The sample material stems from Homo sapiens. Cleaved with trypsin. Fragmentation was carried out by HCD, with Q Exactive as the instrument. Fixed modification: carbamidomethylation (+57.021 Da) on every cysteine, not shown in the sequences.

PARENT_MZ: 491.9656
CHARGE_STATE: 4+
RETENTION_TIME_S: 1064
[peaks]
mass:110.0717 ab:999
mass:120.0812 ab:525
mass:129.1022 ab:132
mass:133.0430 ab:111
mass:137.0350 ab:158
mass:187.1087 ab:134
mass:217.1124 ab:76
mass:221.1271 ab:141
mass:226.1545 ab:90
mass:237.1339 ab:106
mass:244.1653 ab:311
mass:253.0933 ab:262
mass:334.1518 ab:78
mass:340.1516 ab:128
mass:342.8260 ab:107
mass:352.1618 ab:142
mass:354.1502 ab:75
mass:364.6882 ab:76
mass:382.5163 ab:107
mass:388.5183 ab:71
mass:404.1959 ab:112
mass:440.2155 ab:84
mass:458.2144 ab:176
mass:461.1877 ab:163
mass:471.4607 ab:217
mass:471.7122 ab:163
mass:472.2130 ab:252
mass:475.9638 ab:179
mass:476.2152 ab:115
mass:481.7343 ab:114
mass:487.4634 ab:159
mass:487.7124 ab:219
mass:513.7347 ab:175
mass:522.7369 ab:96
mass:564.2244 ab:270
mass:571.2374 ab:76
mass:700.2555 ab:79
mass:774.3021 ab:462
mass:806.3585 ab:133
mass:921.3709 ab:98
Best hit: HDVM(ox)AHVHTFGH(ox)CCPK [65%] or HDVMAH(ox)VHTFGH(ox)CCPK [5%]
Too few site-determining ions to place the modification firmly.
Neutral mass: 1963.833 Da
Annotation, assuming the first:
* 110.0717 = imm. H
* 120.0812 = imm. F
* 129.1022 = y1-H2O
* 133.0430 = imm. C(cam)
* 226.1545 = y2-H2O
* 237.1339 = HV internal
* 244.1653 = y2
* 253.0933 = b2
* 334.1518 = b3-H2O
* 352.1618 = b3
* 354.1502 = b6²⁺
* 404.1959 = y3
* 461.1877 = y7²⁺
* 472.2130 = b8²⁺
* 475.9638 = prec-CH4SO⁴⁺
* 476.2152 = prec-CH4SO⁴⁺ 13C
* 487.4634 = prec-H2O⁴⁺
* 487.7124 = prec-H2O⁴⁺ 13C
* 513.7347 = b9-H2O²⁺
* 522.7369 = b9²⁺
* 564.2244 = y4
* 571.2374 = y9-H2O²⁺
* 700.2555 = y5-NH3
* 774.3021 = y6
* 806.3585 = b7
* 921.3709 = y7